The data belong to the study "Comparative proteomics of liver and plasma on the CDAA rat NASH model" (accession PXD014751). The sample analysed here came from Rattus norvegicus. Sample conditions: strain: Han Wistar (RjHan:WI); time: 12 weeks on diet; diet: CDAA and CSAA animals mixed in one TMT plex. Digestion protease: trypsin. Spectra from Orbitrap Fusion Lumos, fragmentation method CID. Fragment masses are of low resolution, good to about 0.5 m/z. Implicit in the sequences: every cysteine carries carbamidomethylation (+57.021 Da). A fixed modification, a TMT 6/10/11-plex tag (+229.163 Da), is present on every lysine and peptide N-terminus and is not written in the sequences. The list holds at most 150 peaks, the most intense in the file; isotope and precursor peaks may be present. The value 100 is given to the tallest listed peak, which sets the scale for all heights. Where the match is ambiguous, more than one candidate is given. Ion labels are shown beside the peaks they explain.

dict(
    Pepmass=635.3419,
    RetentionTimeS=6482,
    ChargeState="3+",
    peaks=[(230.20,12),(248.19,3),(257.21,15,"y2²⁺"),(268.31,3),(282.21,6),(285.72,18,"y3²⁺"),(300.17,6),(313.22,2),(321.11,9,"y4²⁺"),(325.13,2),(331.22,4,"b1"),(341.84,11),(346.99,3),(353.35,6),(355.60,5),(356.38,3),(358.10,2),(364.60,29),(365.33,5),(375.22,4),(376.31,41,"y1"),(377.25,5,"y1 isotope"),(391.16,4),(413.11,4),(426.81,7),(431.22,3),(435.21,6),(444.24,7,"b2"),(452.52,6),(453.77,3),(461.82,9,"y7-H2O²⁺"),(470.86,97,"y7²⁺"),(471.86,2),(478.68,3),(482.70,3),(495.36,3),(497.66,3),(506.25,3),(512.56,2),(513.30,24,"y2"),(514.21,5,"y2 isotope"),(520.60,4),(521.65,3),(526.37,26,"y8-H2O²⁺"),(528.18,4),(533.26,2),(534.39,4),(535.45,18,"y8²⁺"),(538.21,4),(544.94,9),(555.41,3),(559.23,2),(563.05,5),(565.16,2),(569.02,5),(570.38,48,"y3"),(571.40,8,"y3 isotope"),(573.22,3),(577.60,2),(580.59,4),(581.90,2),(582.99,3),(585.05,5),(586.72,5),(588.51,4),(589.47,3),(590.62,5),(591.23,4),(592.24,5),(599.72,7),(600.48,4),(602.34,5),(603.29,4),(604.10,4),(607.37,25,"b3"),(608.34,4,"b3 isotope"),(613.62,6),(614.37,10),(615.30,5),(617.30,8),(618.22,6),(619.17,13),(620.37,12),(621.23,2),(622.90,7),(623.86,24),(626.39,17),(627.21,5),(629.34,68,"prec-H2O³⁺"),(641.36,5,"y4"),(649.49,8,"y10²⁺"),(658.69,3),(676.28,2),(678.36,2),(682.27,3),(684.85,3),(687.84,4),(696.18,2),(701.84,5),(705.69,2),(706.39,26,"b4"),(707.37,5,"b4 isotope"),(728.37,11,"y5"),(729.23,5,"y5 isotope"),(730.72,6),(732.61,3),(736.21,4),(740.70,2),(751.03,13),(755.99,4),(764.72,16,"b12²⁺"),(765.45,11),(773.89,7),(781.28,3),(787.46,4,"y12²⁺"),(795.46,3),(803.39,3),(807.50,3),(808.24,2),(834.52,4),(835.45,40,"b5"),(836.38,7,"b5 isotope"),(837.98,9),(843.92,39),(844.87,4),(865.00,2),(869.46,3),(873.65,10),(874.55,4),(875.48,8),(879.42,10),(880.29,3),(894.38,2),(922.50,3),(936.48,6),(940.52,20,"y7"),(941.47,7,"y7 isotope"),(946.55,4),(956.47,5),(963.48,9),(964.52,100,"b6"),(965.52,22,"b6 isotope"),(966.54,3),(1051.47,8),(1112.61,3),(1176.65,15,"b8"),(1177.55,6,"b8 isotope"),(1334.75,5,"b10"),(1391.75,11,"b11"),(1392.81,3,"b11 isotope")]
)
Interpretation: TIYVEEPDSAGHK, very strong
Modified residues: only the fixed ones
Chemical formula: C79[13C]8H136N18[15N]2O27
Calculated monoisotopic mass: 1903.0093 Da
Error: -2.8 ppm
Backbone bonds with an ion: 11 of 12
Termini: one end was not made by the enzyme
Residues the ladder does not order: P7-D8